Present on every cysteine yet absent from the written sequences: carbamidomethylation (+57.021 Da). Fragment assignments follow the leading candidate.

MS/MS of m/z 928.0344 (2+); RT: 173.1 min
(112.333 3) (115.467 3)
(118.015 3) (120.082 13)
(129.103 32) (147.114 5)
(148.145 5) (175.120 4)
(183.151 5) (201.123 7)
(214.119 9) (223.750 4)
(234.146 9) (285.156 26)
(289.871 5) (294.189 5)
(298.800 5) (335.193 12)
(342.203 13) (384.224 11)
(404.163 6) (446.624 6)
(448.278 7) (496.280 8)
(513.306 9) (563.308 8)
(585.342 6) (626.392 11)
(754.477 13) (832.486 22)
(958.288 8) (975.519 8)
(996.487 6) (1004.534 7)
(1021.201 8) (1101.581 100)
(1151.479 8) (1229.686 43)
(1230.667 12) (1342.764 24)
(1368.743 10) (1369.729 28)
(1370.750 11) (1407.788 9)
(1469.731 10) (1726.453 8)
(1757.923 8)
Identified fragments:
147.11 → y1
234.15 → y2
335.19 → y3
448.28 → y4
563.31 → y5
832.49 → y8
1004.53 → y10
1101.58 → y11
1229.69 → y12
1342.76 → y13
513.31 → b4
626.39 → b5
754.48 → b6
1407.79 → b13
129.10 → y1-H2O
496.28 → b4-NH3
342.20 → internal IEV
Call: (carb)-KIEVIKPGDLGVDLTSK
ID confidence: 0.99
Modified residues: carbamylation on the N-terminus
Order not shown by the fragments: K1-V4, G8-D9, L10-V12

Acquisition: Sample origin: Homo sapiens. Conditions of this sample: strain: HEK293T; material: cells; method: Q Exactive, data-dependent MS/MS. Protease: trypsin. The fragmentation method was HCD.